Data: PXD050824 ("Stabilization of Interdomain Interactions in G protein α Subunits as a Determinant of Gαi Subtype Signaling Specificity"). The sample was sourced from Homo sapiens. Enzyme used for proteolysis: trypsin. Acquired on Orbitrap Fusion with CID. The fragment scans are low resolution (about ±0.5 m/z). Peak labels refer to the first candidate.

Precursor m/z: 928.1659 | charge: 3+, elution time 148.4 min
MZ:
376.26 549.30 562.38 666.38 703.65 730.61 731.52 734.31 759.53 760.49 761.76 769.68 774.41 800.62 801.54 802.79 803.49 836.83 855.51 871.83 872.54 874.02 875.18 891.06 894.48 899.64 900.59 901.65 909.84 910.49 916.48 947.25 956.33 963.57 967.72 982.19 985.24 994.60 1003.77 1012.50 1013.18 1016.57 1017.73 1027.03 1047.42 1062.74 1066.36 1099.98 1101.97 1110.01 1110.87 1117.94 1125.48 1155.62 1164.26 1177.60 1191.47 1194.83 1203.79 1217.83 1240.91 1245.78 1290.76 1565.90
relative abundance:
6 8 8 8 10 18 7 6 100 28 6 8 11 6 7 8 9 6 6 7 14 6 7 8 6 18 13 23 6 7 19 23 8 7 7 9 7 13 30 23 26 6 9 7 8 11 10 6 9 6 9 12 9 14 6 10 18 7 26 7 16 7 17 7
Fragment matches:
549.30  y4
759.53  y6
872.54  y7
1016.57  y9
703.65  y14(2+)
803.49  y16(2+)
800.62  b5
899.64  b6
1062.74  b7
1177.60  b8
1290.76  b9
1565.90  b12
956.33  b17(2+)
1012.50  b18(2+)
1117.94  b20(2+)
1191.47  b21(2+)
1240.91  b22(2+)
774.41  b12-H2O(2+)
875.18  b15-H2O(2+)
947.25  b17-H2O(2+)
1003.77  b18-H2O(2+)
760.49  y6 iso1
900.59  b6 iso1
Peptide: (+229.16)-TLQDLVYDLSTSGSGSGLPLFVQR
Probability correct: 0.90
Molecular formula: C121[13C]4H201N30[15N]O40; Backbone bonds with an ion: 13 of 23; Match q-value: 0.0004; Taxon: Homo sapiens; Precursor neutral mass: 2781.476 Da